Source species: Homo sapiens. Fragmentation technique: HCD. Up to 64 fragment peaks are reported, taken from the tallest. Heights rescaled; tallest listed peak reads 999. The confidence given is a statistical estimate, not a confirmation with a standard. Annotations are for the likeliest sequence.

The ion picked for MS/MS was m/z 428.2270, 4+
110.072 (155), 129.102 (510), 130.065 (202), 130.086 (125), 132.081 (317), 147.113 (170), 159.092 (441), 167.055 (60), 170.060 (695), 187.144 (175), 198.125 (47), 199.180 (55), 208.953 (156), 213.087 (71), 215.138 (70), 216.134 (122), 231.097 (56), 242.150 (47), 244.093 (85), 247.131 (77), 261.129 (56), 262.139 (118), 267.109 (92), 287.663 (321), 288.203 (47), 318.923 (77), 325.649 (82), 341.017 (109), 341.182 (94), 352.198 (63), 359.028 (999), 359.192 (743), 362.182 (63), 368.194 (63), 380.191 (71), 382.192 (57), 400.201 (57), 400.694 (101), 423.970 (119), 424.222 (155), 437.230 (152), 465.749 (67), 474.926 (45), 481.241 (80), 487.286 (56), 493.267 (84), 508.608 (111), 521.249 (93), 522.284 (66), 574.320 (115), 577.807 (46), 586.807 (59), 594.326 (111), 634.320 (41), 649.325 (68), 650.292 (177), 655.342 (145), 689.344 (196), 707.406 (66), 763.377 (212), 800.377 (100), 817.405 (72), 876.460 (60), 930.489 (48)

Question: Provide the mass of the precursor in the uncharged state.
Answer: 1708.879 Da, which is the difference m/z − 1.00728 multiplied by 4.

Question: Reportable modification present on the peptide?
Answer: No.

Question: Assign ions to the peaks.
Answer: 110.07 -> immonium H; 129.10 -> y1-H2O+; 130.09 -> y1-NH3+; 147.11 -> y1+; 159.09 -> immonium W; 262.14 -> y2+; 287.66 -> y5++; 341.18 -> y3-H2O+; 352.20 -> int TIH; 359.19 -> y3+; 362.18 -> int IHE-H2O; 380.19 -> int IHE; 400.20 -> y7-H2O++; 400.69 -> y7-NH3++; 423.97 -> parent-NH3++++; 424.22 -> parent-NH3++++ isotope; 437.23 -> y11+++; 465.75 -> y8++; 474.93 -> y12+++; 481.24 -> int TIHE; 487.29 -> y4+; 508.61 -> y13+++; 574.32 -> y5+; 577.81 -> y10-H2O++; 586.81 -> y10++; 655.34 -> y11++; 689.34 -> y6+; 800.38 -> y7-NH3+; 817.41 -> y7+; 930.49 -> y8+

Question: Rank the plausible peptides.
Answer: WTIHELLQDSKPDK
Conf.: 99%
Other contenders: -

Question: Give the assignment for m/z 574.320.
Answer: The m/z 574.320 peak is y5+, meaning the last 5 residues (SKPDK), charge 1+.

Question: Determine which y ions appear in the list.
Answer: y1, y2, y3, y4, y5, y6, y7, y8, y10, y11, y12 and y13.